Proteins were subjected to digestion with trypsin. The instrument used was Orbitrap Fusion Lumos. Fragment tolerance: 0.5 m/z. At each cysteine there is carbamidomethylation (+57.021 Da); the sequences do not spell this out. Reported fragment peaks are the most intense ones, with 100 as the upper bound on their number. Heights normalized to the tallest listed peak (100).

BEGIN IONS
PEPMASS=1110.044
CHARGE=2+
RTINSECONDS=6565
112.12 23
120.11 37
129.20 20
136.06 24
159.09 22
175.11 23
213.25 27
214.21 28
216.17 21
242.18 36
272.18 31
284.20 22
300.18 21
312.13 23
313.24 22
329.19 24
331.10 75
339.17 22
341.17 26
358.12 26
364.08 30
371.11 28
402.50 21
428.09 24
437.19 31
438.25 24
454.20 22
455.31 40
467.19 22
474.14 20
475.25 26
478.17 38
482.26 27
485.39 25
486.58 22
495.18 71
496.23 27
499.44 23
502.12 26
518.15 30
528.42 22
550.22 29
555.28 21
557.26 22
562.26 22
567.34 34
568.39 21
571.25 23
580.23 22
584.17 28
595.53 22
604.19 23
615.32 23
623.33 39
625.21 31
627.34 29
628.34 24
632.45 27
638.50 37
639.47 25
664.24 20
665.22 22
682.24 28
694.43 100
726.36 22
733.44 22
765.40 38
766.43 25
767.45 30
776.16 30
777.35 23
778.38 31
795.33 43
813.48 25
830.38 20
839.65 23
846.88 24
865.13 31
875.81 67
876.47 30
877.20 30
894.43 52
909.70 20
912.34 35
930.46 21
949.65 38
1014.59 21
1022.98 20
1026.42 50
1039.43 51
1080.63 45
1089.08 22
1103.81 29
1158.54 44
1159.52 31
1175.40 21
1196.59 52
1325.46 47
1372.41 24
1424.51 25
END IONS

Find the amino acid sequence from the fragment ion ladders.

The precursor appears at m/z 1110.044 with charge 2+; its neutral mass is 2218.073 Da.

The y series goes from the C-terminus, and its starting value is water plus a proton (19.018):
y? 495.18: +476.16 = a gap, left open
y? 623.33: +128.15 = K/Q
y? 694.43: +71.10 = A
y? 765.40: +70.97 = A
y? 912.34: +146.94 = F
y? 1026.42: +114.08 = N
y? 1196.59: +170.17 = a gap that fits A + V, or G + L/I (order open)
y? 1325.46: +128.87 = E
Beyond the last y ion, up to the whole peptide (MH+): 893.62 = a gap, left open

We read the b series from the N-terminus, starting from a proton (1.007):
b2 216.17: +215.16 = a gap that fits K/Q + S, or N + T (order open)
b3 331.10: +114.93 = D
b4 478.17: +147.07 = F
b5 625.21: +147.04 = F
b6 682.24: +57.03 = G
b7 795.33: +113.09 = L/I
b8 894.43: +99.10 = V

Combined: [215.16]DFFGLVE[170.17]NFAA(K/Q)[476.16]. These steps give only the mass of each gap. I and L are not distinguished.

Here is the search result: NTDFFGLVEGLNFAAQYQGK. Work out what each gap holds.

NT weighs 215.091, for the gap of 215.16.
GL weighs 170.106, for the gap of 170.17.
YQGK weighs 476.238, for the gap of 476.16.
Total: 2218.069 Da calculated, 2218.073 Da from the precursor.

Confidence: confident, 99%
Explained peaks: 495.18: y(4)+ | 623.33: y(5)+ | 694.43: y(6)+ | 765.40: y(7)+ | 912.34: y(8)+ | 1026.42: y(9)+ | 1196.59: y(11)+ | 1325.46: y(12)+ | 216.17: b(2)+ | 331.10: b(3)+ | 478.17: b(4)+ | 625.21: b(5)+ | 682.24: b(6)+ | 795.33: b(7)+ | 894.43: b(8)+ | 664.24: b(6)-H2O+ | 665.22: b(6)-NH3+ | 778.38: b(7)-NH3+ | 876.47: b(8)-H2O+ | 120.11: F immonium | 136.06: Y immonium | 496.23: y(4)+ isotope